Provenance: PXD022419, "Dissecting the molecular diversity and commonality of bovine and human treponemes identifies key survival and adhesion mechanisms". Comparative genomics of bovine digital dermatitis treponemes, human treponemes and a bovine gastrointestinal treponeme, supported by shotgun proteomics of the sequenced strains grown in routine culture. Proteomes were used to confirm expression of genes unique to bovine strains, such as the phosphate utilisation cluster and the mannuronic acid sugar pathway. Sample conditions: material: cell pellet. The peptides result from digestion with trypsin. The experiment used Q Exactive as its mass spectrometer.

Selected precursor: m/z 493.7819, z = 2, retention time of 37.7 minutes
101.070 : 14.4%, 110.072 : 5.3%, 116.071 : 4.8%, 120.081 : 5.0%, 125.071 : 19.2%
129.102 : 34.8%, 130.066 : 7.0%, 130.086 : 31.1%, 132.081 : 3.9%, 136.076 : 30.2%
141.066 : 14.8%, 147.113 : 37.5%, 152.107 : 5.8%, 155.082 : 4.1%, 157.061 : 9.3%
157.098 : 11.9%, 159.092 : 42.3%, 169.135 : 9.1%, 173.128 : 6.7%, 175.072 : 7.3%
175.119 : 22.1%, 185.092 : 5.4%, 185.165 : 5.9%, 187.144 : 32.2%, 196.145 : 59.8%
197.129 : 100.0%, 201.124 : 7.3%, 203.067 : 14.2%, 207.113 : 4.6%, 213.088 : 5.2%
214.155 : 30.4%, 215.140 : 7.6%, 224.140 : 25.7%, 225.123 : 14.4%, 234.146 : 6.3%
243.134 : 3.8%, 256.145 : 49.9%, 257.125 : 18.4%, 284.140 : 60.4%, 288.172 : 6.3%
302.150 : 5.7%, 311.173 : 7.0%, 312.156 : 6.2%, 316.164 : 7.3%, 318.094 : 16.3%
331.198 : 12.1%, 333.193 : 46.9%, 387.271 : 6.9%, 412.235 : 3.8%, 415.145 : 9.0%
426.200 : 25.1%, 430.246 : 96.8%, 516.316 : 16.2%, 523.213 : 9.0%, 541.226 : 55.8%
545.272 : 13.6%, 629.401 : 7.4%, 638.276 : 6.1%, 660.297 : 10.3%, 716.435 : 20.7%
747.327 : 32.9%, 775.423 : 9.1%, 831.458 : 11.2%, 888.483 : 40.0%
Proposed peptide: DELLELVR
P(correct): 0.90
Mods: none
Calculated mass: 985.5444 Da
Precursor mass error: +4.9 ppm
Share of listed intensity explained: 4%
Bond coverage: 4 of 7
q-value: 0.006
Stretches of unproven order: D1-L3, L6-V7
Fragment annotation: {"175.12": "y1", "516.32": "y4", "629.40": "y5", "387.27": "y3"}
Probably mixed in: QLSDDPWK (2+), giving y1 147.11, y2 333.19, y3 430.25, y4 545.27, y5 660.30, y6 747.33